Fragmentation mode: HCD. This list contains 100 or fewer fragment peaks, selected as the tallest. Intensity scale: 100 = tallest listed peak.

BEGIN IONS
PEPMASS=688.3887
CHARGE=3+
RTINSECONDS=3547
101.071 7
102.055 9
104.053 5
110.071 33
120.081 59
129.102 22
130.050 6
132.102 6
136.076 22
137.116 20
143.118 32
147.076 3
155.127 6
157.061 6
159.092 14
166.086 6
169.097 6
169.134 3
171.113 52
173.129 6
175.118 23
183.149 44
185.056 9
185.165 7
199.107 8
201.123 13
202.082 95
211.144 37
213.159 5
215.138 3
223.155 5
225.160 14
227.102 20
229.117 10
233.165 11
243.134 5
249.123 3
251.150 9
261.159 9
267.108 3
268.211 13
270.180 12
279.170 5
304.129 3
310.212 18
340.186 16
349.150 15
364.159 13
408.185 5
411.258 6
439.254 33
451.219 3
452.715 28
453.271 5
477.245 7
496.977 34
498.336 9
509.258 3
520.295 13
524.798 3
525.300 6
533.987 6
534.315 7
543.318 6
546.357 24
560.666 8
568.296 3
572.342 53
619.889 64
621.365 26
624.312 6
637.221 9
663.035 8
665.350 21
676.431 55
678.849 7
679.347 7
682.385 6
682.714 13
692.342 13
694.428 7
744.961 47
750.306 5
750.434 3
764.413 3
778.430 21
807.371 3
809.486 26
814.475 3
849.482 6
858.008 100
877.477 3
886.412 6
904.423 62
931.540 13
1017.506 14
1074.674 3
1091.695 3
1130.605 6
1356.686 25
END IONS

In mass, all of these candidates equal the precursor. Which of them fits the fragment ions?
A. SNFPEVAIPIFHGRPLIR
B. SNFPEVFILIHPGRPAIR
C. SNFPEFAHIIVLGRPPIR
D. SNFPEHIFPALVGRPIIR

Selected: D, SNFPEHIFPALVGRPIIR. Per candidate, the matched b and y ions number 8 for A, 7 for B, 7 for C and 12 for D.

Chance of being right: 99%
Fragment assignments: 175.118 y1 +R, 498.336 y4 +PII, 1091.695 y10, 546.357 y10++, 619.889 y11++ +F, 676.431 y12++ +I, 744.961 y13++ +H, 809.486 y14++ +E, 858.008 y15++ +P, 572.342 y15+++, 931.540 y16++ +F, 621.365 y16+++, 202.082 b2 +SN, 349.150 b3 +F, 694.428 y6-NH3, 1074.674 y10-NH3, 185.056 b2-NH3, 807.371 b7-H2O, 682.385 p-H2O+++, 682.714 p-NH3+++, 270.180 internal LVG, 364.159 internal PEH, 477.245 internal PEHI, 624.312 internal PEHIF, 102.055 imm(E), 110.071 imm(H), 120.081 imm(F)